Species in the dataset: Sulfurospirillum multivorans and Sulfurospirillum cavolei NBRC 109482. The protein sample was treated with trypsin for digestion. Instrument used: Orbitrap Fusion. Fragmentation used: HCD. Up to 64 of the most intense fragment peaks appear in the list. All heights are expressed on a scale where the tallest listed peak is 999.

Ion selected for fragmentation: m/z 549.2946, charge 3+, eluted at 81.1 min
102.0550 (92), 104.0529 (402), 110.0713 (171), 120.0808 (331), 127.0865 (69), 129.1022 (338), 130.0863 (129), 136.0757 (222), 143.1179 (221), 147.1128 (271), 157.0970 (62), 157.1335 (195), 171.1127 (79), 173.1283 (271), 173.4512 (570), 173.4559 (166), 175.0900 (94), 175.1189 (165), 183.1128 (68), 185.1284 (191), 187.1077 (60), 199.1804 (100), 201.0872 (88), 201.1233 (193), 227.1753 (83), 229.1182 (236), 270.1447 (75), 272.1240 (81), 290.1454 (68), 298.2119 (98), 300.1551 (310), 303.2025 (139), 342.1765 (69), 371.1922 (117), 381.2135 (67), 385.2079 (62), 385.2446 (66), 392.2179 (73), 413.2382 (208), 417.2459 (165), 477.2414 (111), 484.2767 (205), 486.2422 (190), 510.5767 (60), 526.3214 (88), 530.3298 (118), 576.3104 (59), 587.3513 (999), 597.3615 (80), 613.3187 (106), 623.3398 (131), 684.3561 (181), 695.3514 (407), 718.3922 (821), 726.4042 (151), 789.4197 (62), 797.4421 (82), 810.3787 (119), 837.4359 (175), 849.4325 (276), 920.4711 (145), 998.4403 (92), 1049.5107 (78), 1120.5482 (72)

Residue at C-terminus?
Lysine, symbol K.

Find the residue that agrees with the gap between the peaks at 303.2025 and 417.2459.
It works out to 114.0434, which fits asparagine (N) (residue mass 114.0429).

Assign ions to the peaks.
y1 +K: 147.1128
y3 +GV: 303.2025
y4 +N: 417.2459
y5 +I: 530.3298
y6 +G: 587.3513
y7 +M: 718.3922
y8 +M: 849.4325
y9 +A: 920.4711
y10 +E: 1049.5107
y11 +A: 1120.5482
b2 +LD: 229.1182
b3 +A: 300.1551
b4 +L: 413.2382
b5 +L: 526.3214
b6 +A: 597.3615
b7 +E: 726.4042
b8 +A: 797.4421
y1-H2O: 129.1022
y1-NH3: 130.0863
a2: 201.1233
a4: 385.2446
int GI-CO: 143.1179
int GV: 157.0970
int AL-CO: 157.1335
int GI: 171.1127
int AL: 185.1284
int LL-CO: 199.1804
int AE: 201.0872
int LL: 227.1753
int AEA: 272.1240
int ALL: 298.2119
int GING: 342.1765
int LAEA: 385.2079
imm(E): 102.0550
imm(M): 104.0529

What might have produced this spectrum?
  LDALLAEAMMGINGVK (prob. 99%)

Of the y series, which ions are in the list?
y1, y3, y4, y5, y6, y7, y8, y9, y10 and y11.

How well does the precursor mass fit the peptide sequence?
That is an error of +2.5 ppm, since the calculated m/z is 549.2932.

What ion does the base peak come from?
For m/z 587.3513, the assignment is y6: the last 6 residues (GINGVK), charge 1+.

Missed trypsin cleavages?
None were missed.